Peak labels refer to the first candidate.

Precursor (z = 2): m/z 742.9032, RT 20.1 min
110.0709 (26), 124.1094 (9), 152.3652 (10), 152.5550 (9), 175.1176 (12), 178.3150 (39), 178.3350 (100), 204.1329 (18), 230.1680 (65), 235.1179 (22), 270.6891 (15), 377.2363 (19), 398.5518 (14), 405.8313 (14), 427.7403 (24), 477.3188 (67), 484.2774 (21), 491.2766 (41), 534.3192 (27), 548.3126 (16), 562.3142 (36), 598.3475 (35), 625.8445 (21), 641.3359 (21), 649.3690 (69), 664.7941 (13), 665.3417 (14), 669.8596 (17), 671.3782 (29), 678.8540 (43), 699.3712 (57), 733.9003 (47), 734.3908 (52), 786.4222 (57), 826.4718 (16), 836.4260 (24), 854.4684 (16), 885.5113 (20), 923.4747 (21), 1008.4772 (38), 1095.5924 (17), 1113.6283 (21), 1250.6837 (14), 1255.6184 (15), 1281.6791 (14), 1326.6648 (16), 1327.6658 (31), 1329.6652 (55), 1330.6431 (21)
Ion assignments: y(2) +TK[+229.1629] 477.3188, y(4) +GD 649.3690, y(5) +H 786.4222, y(6) +H 923.4747, b(1) +[+229.1629]-F 377.2363, b(2) +N 491.2766, b(3) +A 562.3142, b(4) +H 699.3712, b(5) +H 836.4260, b(7) +GD 1008.4772, a(3) 534.3192, a(4) 671.3782, precursor-H2O++ 733.9003, precursor-NH3++ 734.3908, H immonium 110.0709, intact tag 230.1680
Candidates:
- [+229.1629]-FNAHHGDTK[+229.1629], probability 0.99
Elemental formula: C60[13C]8H103N17[15N]2O18 | Precursor error: -1.3 ppm | Explained intensity: 48% | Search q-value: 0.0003 | From protein: Diphosphomevalonate decarboxylase (MVD, P53602) | Taxon: Homo sapiens

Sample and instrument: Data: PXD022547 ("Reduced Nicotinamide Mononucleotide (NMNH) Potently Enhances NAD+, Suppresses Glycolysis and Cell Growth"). The sample was prepared from Homo sapiens. Digestion protease: trypsin. Note that the data were acquired on Orbitrap Fusion Lumos with HCD fragmentation.